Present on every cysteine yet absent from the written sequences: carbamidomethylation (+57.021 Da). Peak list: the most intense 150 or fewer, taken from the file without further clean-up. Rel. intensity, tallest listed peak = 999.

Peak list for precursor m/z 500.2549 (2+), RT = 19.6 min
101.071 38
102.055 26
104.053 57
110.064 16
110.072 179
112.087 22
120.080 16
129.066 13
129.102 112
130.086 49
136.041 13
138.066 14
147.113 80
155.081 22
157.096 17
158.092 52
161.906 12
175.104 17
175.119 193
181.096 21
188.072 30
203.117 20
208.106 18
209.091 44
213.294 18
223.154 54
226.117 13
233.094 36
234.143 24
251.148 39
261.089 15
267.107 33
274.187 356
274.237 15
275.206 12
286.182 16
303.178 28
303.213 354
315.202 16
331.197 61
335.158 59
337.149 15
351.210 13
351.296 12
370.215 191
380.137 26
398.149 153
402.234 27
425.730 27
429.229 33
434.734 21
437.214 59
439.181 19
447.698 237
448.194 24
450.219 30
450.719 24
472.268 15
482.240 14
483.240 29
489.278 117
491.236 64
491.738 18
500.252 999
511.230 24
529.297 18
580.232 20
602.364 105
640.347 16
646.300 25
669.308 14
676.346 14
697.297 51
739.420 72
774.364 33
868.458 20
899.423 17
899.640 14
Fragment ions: 175.119 [y1]; 303.213 [y2]; 489.278 [y4]; 602.364 [y5]; 739.420 [y6]; 370.215 [y6(2+)]; 868.458 [y7]; 434.734 [y7(2+)]; 261.089 [b2]; 398.149 [b3]; 511.230 [b4]; 697.297 [b6]; 158.092 [y1-NH3]; 425.730 [y7-H2O(2+)]; 380.137 [b3-H2O]; 233.094 [a2]; 483.240 [a4]; 500.252 [p(2+)]; 223.154 [int HI-CO]; 251.148 [int HI]; 267.107 [int EH]; 437.214 [int HIAD]; 102.055 [immonium E]; 104.053 [immonium M]; 110.072 [immonium H]; 112.087 [immonium R-NH3]
Matches:
#1 MEHIADKR (0.99)
Modifications: none | Elemental formula: C41H70N14O13S | Calculated mass: 998.4967 Da | Matched intensity: 61% | Bonds covered: 6 of 7 | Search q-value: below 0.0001 | From protein: ATP-sensitive inward rectifier potassium channel 10 (Kcnj10, Q9JM63) | Precursor neutral mass: 998.495 Da | Order taken from the database: A5-D6

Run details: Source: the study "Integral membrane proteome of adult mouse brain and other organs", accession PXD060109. Sampled organism(s): Mus musculus. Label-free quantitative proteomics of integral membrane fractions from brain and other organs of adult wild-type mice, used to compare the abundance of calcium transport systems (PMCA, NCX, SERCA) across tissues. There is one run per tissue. Sample details: genotype: wild type; material: kidney; extract: integral membrane fraction (carbonate-extracted); time: adult. Digestion was done with trypsin.